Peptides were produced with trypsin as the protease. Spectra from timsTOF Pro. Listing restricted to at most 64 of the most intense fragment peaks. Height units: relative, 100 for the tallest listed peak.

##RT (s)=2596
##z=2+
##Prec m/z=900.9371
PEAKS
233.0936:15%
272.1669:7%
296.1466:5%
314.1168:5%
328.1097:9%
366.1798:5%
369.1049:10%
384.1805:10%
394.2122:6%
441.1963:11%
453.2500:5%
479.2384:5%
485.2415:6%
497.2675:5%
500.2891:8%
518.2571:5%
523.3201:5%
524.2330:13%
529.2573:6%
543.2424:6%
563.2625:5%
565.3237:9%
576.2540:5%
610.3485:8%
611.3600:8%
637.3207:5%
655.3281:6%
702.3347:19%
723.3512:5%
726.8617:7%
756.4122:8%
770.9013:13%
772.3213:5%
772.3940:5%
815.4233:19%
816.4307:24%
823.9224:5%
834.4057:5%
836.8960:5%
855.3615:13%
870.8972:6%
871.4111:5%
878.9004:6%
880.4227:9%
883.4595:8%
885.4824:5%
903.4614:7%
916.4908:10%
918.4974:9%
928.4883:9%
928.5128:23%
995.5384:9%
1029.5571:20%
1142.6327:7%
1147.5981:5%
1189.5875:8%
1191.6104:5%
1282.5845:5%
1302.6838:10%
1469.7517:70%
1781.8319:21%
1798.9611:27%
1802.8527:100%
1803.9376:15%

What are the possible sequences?
EMAPDDLTILSDDLPR - 0.99

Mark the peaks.
a2 233.0936 | y2 272.1669 | b3-H2O 314.1168 | internal PDDL 441.1963 | y4 500.2891 | internal PDDLTI 655.3281 | y6 702.3347 | y13-NH3++ 726.8617 | y14++ 770.9013 | b7 772.3213 | y7 815.4233 | b8-H2O 855.3615 | y8 928.5128 | y9 1029.5571 | y10 1142.6327 | y13 1469.7517

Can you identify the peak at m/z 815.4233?
m/z 815.4233: y7, the last 7 residues (LSDDLPR), charge 1+.

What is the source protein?
Transcriptional regulator CztR (cztR, A0A0H3CDL3), residues 238 to 253.